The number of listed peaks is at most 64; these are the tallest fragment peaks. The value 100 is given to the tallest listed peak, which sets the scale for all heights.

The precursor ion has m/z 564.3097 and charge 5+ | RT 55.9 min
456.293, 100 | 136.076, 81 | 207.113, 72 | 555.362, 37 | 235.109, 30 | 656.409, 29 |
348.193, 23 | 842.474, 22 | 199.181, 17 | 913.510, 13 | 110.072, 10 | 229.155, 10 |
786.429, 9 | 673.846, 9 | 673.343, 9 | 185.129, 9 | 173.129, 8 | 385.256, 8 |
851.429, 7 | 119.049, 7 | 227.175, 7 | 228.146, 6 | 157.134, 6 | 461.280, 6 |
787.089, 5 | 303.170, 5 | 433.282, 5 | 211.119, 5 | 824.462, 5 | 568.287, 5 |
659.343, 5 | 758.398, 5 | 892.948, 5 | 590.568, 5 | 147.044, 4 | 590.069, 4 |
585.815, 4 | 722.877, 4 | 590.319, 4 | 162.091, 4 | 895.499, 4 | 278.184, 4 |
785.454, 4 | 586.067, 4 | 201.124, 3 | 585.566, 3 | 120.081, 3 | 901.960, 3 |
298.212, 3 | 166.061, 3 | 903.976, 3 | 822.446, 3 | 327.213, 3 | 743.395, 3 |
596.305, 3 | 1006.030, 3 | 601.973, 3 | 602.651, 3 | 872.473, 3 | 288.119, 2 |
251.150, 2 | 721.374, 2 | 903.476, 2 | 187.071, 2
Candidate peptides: {"YALLPHLYTLFHQAHVAGETVARPL": "near certain"}
Modifications: none; Formula: C133H201N35O33; Precursor mass error: -0.2 ppm; Matched intensity: 82%; Bonds covered: 13 of 24; Source protein: Lysosomal alpha-glucosidase (GAA, P10253); Measured neutral mass: 2816.512 Da; Residues the ladder does not order: Y1-A2, P5-F11, H12-H15, P24-L25
Fragment annotation:
456.293  y4
136.076  immonium Y
207.113  a2
555.362  y5
235.109  b2
656.409  y6
348.193  b3
842.474  y8
199.181  LL-CO internal
913.510  y9
110.072  immonium H
229.155  y2
786.429  y21 3+
185.129  AL internal
173.129  TV-CO internal
385.256  y3
227.175  LL internal
228.146  AR internal
157.134  AL-CO internal
461.280  b4
433.282  a4
824.462  y8-H2O
895.499  y9-H2O
278.184  y5 2+
785.454  y7
201.124  TV internal
120.081  immonium F
298.212  ALL internal
903.976  b15 2+ isotope
327.213  VAR internal
743.395  y14 2+
602.651  b15 3+
288.119  GET internal
251.150  HL internal
721.374  b19 3+
903.476  b15 2+
187.071  GE internal

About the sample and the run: Origin (species): Homo sapiens. Fragmentation type: HCD.